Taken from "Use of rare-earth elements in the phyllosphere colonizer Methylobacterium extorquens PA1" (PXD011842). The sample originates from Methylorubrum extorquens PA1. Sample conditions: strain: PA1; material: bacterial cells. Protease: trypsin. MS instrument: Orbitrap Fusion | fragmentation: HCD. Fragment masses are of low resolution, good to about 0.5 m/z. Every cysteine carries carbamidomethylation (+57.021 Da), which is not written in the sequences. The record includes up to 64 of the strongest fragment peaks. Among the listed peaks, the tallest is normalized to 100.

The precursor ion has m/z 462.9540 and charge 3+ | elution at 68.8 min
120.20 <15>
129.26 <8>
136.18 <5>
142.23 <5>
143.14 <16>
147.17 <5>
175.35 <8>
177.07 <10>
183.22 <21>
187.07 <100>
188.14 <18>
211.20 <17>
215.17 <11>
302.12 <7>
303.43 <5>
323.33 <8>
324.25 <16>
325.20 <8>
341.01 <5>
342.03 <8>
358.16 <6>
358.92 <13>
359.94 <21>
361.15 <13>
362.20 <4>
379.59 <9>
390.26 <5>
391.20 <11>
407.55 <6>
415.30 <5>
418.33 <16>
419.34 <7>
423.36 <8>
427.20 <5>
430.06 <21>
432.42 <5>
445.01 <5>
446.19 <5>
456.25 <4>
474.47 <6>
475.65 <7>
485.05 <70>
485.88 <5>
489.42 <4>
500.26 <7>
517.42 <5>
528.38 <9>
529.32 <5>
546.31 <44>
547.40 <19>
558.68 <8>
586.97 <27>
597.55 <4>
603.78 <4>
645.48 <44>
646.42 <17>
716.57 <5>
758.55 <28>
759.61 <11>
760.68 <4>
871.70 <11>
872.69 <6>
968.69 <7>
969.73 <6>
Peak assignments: 120.20 F immonium; 147.17 y1; 187.07 a2; 215.17 b2; 323.33 y6²⁺; 390.26 y3; 485.05 y9²⁺; 489.42 y4; 528.38 y5-H2O; 546.31 y5; 547.40 y5 isotope; 586.97 y11²⁺; 645.48 y6; 646.42 y6 isotope; 758.55 y7; 759.61 y7 isotope; 871.70 y8; 872.69 y8 isotope; 968.69 y9
Peptide call: TLGFPLLVGVSRK
Conf.: 99%
PTMs: none; Formula: C65H111N17O16; Monoisotopic mass: 1385.8395 Da; Precursor error: +0.5 ppm; Intensity explained: 53%; Cleavages seen: 9 of 12; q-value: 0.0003; Organism: Methylorubrum extorquens; Observed mass: 1385.840 Da; Order not fixed by the main ion series: T1-L2, G3-F4, S11-R12